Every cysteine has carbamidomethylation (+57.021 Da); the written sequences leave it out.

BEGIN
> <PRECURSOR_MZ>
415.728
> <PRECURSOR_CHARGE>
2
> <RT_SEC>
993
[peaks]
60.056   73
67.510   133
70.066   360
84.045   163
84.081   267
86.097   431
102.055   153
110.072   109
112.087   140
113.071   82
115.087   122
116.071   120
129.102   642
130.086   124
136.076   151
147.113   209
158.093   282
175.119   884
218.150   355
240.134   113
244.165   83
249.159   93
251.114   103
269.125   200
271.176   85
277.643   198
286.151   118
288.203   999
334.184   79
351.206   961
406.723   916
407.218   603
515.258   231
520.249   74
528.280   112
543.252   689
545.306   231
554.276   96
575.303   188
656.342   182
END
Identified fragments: 175.119 -> y1+, 288.203 -> y2+, 545.306 -> y5+, 286.151 -> b2+, 543.252 -> b5+, 656.342 -> b6+, 158.093 -> y1-NH3+, 271.176 -> y2-NH3+, 528.280 -> y5-NH3+, 269.125 -> b2-NH3+, 515.258 -> a5+, 406.723 -> prec-H2O++, 407.218 -> prec-NH3++, 84.045 -> immonium E-H2O, 86.097 -> immonium L/I, 102.055 -> immonium E, 112.087 -> immonium R-NH3
Likeliest peptide: REGAEIR, probability 75%

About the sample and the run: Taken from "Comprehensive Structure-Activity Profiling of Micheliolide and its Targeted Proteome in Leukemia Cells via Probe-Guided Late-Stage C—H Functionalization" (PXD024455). The sample analysed here came from Homo sapiens. Sample details: strain: M9-ENL1; material: cell lysate; extract: neutravidin pull-down with biotinylated micheliolide probe. Proteins were digested with trypsin. Measured on Q Exactive Plus (HCD).